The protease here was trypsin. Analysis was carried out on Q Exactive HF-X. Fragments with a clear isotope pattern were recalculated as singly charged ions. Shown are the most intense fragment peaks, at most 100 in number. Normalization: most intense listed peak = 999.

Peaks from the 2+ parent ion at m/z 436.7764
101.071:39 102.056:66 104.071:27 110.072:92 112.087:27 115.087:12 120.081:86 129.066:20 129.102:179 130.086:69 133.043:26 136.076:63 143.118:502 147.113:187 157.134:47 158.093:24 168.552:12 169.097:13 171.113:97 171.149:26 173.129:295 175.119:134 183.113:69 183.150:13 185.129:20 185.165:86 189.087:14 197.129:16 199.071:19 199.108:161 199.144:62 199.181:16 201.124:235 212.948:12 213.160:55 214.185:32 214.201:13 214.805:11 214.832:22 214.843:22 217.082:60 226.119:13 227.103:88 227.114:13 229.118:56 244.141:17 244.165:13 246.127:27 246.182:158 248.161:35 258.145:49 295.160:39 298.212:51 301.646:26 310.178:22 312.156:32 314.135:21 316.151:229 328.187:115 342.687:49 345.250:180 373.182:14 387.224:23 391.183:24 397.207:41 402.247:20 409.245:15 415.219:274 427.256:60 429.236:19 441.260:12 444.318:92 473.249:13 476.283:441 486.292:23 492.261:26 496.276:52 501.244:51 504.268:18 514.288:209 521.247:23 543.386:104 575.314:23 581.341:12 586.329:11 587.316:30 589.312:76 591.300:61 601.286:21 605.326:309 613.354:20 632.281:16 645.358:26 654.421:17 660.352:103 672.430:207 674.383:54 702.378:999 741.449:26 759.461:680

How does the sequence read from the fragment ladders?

The precursor ion at m/z 436.7764 carries charge 2+, so its neutral mass is 871.538 Da.

y fragments, read from the C-terminus, starting with one water and one proton (19.018):
y1 147.113: +128.095 = K
y2 246.182: +99.069 = V
y3 345.250: +99.068 = V
y4 444.318: +99.068 = V
y5 543.386: +99.068 = V
y6 672.430: +129.044 = E
y7 759.461: +87.031 = S
Subtract the last y ion from the whole peptide (MH+): 113.08 = L/I

b ladder, read from the N-terminal end, beginning with a proton (1.007):
b2 201.124: +200.117 = a gap that may be L/I + S, or T + V (this step gives no order)
b4 429.236: +228.112 = a gap that may be D + L/I, or E + V, or M + P (this step gives no order)

It matches ISEVVVVK, which is 871.538 Da by calculation. Caveat: nothing in these steps tells L from I.

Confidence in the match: 99%
Peak labels: 102.06 (E immonium); 129.10 (y1-H2O); 130.09 (y1-NH3); 147.11 (y1); 173.13 (a2); 183.11 (b2-H2O); 201.12 (b2); 246.18 (y2); 298.21 (int. VVV); 310.18 (int. EVV-H2O); 312.16 (b3-H2O); 316.15 (int. SEV); 328.19 (int. EVV); 345.25 (y3); 415.22 (int. SEVV); 427.26 (int. EVVV); 429.24 (b4); 444.32 (y4); 543.39 (y5); 654.42 (y6-H2O); 672.43 (y6); 741.45 (y7-H2O); 759.46 (y7)